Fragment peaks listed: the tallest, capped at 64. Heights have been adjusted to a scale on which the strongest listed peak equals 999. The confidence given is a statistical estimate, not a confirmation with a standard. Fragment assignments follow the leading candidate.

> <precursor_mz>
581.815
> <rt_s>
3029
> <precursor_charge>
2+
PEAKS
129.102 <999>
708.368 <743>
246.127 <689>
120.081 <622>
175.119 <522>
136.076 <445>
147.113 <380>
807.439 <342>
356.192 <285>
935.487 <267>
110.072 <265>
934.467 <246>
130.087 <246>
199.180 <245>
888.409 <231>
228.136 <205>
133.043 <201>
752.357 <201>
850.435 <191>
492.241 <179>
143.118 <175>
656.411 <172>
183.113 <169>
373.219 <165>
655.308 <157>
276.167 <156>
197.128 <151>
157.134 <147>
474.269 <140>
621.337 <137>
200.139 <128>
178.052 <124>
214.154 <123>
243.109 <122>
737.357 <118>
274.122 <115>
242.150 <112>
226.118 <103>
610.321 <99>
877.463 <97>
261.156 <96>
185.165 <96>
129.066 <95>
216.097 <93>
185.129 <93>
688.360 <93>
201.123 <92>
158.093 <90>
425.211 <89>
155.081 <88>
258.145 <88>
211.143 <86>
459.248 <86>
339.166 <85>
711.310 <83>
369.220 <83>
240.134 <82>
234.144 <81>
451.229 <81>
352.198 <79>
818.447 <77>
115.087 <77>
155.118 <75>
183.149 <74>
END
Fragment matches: y1 +R 175.119 | y2 +T 276.167 | y3 +P 373.219 | y4 +T 474.269 | y5 +F 621.337 | y6 +S 708.368 | y7 +V 807.439 | y8 +Q 935.487 | b2 +LN 228.136 | b3 +Q 356.192 | y1-NH3 158.093 | y8-H2O^2 459.248 | b3-NH3 339.166 | a2 200.139 | Imm-F 120.081
Sequence: LNQVSFTPTR - confident
Mods: none; Theoretical neutral mass: 1161.6142 Da; Bond coverage: 8 of 9; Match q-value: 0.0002; Protein match: Cytochrome c oxidase subunit 2 (COX2, A0A075CDH3); Protein's organism: Tenebrio molitor; Order not shown by the fragments: L1-N2

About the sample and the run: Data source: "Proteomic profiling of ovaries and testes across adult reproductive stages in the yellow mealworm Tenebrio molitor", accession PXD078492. This sample is of Tenebrio molitor origin. Conditions of this sample: material: ovary; time: 1 days post-eclosion. Peptides were generated by digestion with trypsin. Acquired on Q Exactive HF with HCD.